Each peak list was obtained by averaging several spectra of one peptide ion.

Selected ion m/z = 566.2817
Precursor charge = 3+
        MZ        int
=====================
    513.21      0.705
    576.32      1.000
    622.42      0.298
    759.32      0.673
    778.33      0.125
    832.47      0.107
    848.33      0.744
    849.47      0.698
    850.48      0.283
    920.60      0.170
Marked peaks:
ion	m/z
y5+	622.42
y8+	920.60
b4+	513.21
b7+	848.33
y7-NH3+	832.47
b6-H2O+	759.32
Candidate: HEDMYTAINEL(+6)INK - 0.90
PTMs: a heavy SILAC label on L11
Elemental formula: C67[13C]6H115N19O25S
Intensity explained: 56%
Backbone bonds with an ion: 4 of 13
Protein match: Ribosome-associated inhibitor A (raiA, P0AD49)
Location: 67-80
Species: Escherichia coli
Residues the ladder does not order: H1-M4, Y5-T6, I8-N9, E10-K14

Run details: Organism: Escherichia coli. Fragmentation mode: HCD. Expect fragment mass errors of up to 0.5 m/z.